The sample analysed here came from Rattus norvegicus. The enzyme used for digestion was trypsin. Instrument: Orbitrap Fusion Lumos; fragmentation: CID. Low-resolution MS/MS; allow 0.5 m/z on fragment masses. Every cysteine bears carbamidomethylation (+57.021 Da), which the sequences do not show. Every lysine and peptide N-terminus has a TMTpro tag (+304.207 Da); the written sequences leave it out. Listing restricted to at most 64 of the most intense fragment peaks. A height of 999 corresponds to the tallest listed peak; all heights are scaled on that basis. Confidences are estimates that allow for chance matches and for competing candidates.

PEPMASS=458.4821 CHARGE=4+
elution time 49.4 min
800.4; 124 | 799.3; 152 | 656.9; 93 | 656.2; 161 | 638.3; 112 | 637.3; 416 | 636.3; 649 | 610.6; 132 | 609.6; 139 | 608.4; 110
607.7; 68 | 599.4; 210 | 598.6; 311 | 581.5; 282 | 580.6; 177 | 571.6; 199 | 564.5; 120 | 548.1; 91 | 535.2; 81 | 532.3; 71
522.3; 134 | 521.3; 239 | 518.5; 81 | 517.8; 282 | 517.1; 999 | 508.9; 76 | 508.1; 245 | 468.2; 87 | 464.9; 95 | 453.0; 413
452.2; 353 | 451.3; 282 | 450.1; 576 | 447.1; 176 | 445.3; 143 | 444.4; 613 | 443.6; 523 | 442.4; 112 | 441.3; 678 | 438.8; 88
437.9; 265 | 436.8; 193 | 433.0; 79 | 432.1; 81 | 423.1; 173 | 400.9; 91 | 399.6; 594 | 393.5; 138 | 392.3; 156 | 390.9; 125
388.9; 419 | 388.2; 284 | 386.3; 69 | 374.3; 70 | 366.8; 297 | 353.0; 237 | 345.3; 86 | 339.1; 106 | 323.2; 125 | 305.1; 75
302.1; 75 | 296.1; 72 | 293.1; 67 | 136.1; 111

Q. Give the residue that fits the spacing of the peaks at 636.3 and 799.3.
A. For a gap of 163.0, the match is tyrosine (Y), with residue mass 163.1.

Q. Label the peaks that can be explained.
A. [(517.1, "y9++"), (636.3, "b3"), (399.6, "y10+++"), (452.2, "y8++"), (598.6, "y10++"), (388.2, "y7++"), (521.3, "b2"), (353.0, "y6++"), (656.2, "y11++"), (392.3, "b1"), (799.3, "b4"), (564.5, "b7++"), (136.1, "imm(Y)"), (302.1, "y8+++")]

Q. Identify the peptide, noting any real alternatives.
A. SEDYEQAAAHIHR (confidence 90%)

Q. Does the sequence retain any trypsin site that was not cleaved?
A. No.

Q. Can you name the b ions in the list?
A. b1, b2, b3, b4 and b7.

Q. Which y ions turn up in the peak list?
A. y6, y7, y8, y9, y10 and y11.

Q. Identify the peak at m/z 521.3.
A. Assignment for m/z 521.3: b2, i.e. the first 2 residues (SE), charge 1+.